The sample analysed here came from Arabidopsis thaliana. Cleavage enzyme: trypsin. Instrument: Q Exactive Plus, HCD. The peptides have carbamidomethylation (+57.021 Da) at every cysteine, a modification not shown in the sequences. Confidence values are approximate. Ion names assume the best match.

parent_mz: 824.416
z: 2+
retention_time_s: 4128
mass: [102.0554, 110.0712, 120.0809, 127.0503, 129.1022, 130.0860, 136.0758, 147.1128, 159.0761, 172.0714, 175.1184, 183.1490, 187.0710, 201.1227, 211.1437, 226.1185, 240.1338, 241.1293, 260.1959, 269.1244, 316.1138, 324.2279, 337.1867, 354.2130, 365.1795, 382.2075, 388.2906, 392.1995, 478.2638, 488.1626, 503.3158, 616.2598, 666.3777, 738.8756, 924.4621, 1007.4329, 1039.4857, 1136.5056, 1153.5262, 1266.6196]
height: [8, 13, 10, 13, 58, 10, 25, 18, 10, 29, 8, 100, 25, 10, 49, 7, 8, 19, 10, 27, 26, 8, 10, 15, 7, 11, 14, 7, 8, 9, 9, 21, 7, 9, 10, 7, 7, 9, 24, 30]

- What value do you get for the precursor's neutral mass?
  Evaluating 2 × (m/z − 1.00728) gives 1646.817 Da.

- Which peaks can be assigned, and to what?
  - 102.0554: Imm-E
- 129.1022: y1-H2O
- 130.0860: y1-NH3
- 136.0758: Imm-Y
- 147.1128: y1
- 172.0714: b2
- 183.1490: internal PI-CO
- 211.1437: internal PI
- 241.1293: a3
- 260.1959: y2
- 269.1244: b3
- 324.2279: internal PIL
- 354.2130: a4
- 365.1795: b4-NH3
- 382.2075: b4
- 388.2906: y3
- 478.2638: b5-NH3
- 488.1626: internal NDEE
- 503.3158: y4
- 666.3777: y5
- 738.8756: y12²⁺
- 924.4621: y7
- 1039.4857: y8
- 1136.5056: y9-NH3
- 1153.5262: y9
- 1266.6196: y10

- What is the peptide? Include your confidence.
  GNPILNDEEYDKLK (confident, 99%)

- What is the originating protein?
  PGR5-like protein 1A, chloroplastic (PGRL1A, Q8H112), residues 153 to 166; it is shared, with other genes numbering 1.

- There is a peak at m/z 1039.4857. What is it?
  m/z 1039.4857 is assigned as y8, that is, the last 8 residues (DEEYDKLK), charge 1+.

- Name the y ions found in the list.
  y1, y2, y3, y4, y5, y7, y8, y9, y10 and y12.